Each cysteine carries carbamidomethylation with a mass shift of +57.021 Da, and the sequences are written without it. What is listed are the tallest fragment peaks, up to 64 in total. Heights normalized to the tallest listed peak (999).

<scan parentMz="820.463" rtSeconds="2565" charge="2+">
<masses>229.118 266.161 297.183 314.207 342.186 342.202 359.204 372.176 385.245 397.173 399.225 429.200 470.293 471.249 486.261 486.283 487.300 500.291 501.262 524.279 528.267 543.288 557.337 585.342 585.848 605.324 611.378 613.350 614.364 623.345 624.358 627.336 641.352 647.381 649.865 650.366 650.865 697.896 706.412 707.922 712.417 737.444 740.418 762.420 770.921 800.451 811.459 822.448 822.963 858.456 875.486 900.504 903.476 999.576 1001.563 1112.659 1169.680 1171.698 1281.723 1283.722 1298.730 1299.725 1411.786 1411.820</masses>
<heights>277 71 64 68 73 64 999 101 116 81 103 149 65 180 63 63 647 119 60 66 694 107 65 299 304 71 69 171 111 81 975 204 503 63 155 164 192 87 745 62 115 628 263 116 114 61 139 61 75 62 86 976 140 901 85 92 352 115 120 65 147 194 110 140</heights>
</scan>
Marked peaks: 359.204 (y_3 +PSR), 487.300 (y_4 +K), 624.358 (y_5 +H), 737.444 (y_6 +L), 900.504 (y_7 +Y), 999.576 (y_8 +V), 500.291 (y_8²⁺), 1112.659 (y_9 +I), 1169.680 (y_10 +G), 585.342 (y_10²⁺), 1298.730 (y_11 +E), 649.865 (y_11²⁺), 1411.820 (y_12 +I), 706.412 (y_12²⁺), 770.921 (y_13²⁺ +E), 229.118 (b_2 +VE), 342.202 (b_3 +I), 471.249 (b_4 +E), 528.267 (b_5 +G), 641.352 (b_6 +I), 740.418 (b_7 +V), 903.476 (b_8 +Y), 1281.723 (b_11 +LHK), 697.896 (y_12-NH3²⁺), 762.420 (y_13-NH3²⁺), 623.345 (b_6-H2O), 314.207 (a_3), 875.486 (a_8), 811.459 (prec-H2O²⁺), 266.161 (internal HK), 372.176 (internal EIE), 399.225 (internal EGIV), 429.200 (internal EIEG), 585.848 (y_10²⁺ 13C), 650.366 (y_11²⁺ 13C), 650.865 (y_11²⁺ 13C2), 1299.725 (y_11 13C)
Putative IDs:
* VEIEGIVYLHKPSR (confident)
Mods: none; Calculated monoisotopic mass: 1638.9093 Da; Intensity explained: 83%; Cleavages seen: 11 of 13; Measured neutral mass: 1638.911 Da; Stretches of unproven order: P12-R14

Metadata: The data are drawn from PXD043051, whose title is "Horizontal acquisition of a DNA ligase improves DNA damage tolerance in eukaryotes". The sample under study is from Adineta vaga. Sample conditions: material: whole animal soluble protein extract. Digestion enzyme: trypsin. Data were collected on timsTOF Pro.